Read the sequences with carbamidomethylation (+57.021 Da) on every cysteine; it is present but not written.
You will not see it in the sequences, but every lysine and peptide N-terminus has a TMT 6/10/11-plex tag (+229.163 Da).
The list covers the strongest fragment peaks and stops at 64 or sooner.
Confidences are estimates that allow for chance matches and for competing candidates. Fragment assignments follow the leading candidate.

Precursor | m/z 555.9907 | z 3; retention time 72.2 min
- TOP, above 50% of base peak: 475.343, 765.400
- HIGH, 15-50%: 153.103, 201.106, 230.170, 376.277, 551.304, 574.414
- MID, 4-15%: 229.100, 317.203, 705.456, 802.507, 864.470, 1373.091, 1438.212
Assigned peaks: 376.28 = y1 | 475.34 = y2 | 574.41 = y3 | 705.46 = y4 | 802.51 = y5 | 317.20 = b1 | 551.30 = b3 | 765.40 = b5 | 864.47 = b6 | 201.11 = int PM-CO | 229.10 = int PM | 230.17 = cleaved tag
Candidate sequences:
1) SFSVDVPMVVK (99%)
PTMs: only the fixed ones
Precursor mass error: -4.5 ppm
Cleavages seen: 8 of 10
Protein match: aldehyde dehydrogenase (NAD(+)) (aldh2.2, Q6TH48)
Position in protein: 133-143
Organism: Danio rerio
Measured neutral mass: 1664.950 Da
Peptide ends: one end was not made by the enzyme
Order not fixed by the main ion series: F2-S3, V4-D5

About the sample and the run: Derived from Danio rerio. Sample details: material: liver; time: 21 days exposure. Proteolysis: trypsin. Run on Q Exactive.